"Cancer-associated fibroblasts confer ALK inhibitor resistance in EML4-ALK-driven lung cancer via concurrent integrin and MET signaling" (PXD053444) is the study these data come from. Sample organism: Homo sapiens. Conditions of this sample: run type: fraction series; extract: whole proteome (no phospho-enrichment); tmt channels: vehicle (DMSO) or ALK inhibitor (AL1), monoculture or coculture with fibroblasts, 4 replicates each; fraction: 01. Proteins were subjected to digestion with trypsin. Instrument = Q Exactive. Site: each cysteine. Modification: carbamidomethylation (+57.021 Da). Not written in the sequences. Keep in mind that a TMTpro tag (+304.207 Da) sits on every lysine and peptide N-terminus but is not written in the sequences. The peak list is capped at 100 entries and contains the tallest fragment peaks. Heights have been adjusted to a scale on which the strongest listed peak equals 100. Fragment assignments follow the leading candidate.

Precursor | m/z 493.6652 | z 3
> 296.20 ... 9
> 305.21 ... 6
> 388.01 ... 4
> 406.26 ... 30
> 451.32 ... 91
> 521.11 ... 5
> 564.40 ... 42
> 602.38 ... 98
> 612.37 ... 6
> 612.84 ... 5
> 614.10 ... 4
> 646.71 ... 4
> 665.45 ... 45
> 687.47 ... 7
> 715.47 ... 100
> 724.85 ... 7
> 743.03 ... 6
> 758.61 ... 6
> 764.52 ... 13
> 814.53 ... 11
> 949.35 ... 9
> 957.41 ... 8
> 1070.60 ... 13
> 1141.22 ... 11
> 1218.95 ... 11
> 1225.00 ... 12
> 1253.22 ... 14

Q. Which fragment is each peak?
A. 305.21 = intact tag, 406.26 = b1, 451.32 = y1, 564.40 = y2, 602.38 = b3, 665.45 = y3, 687.47 = a4, 715.47 = b4, 764.52 = y4, 814.53 = b5

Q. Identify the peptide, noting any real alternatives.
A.
- TPVIVTLK, near certain